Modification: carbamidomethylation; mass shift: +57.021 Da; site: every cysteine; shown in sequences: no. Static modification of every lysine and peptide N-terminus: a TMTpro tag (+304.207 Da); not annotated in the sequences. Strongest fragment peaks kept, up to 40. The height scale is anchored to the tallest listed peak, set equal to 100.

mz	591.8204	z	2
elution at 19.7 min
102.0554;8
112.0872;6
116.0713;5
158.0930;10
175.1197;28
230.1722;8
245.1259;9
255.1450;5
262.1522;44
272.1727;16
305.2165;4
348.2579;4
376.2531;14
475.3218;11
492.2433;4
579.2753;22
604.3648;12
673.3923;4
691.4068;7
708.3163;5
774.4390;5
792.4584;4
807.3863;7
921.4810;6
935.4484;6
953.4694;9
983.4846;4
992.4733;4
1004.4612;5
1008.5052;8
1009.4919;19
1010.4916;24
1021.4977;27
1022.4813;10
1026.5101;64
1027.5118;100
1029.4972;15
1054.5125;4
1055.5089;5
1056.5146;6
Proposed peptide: AVESTESR
Confidence: almost certain
Mods: only the fixed ones
Chemical formula: C42[13C]7H84N12[15N]2O19
Theoretical neutral mass: 1181.6213 Da
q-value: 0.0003
From protein: Double-stranded RNA-specific adenosine deaminase (Adar, Q99MU3)
Location: 929-936
Species: Mus musculus
Ion assignments:
102.0554;8 (Imm-E)
112.0872;6 (Imm-R-NH3)
116.0713;5 (?)
158.0930;10 (y1-NH3)
175.1197;28 (y1)
230.1722;8 (?)
245.1259;9 (y2-NH3)
255.1450;5 (?)
262.1522;44 (y2)
272.1727;16 (?)
305.2165;4 (cleaved tag)
348.2579;4 (a1)
376.2531;14 (b1)
475.3218;11 (b2)
492.2433;4 (y4)
579.2753;22 (y5)
604.3648;12 (b3)
673.3923;4 (b4-H2O)
691.4068;7 (?)
708.3163;5 (y6)
774.4390;5 (b5-H2O)
792.4584;4 (?)
807.3863;7 (y7)
921.4810;6 (b6)
935.4484;6 (?)
953.4694;9 (?)
983.4846;4 (?)
992.4733;4 (?)
1004.4612;5 (?)
1008.5052;8 (?)
1009.4919;19 (?)
1010.4916;24 (?)
1021.4977;27 (?)
1022.4813;10 (?)
1026.5101;64 (?)
1027.5118;100 (?)
1029.4972;15 (?)
1054.5125;4 (?)
1055.5089;5 (?)
1056.5146;6 (?)

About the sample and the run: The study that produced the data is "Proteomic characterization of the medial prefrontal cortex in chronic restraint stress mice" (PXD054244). The sample derives from Mus musculus. Sample conditions: material: medial prefrontal cortex. Digestion was done with trypsin. Spectrometer: Orbitrap Fusion Lumos.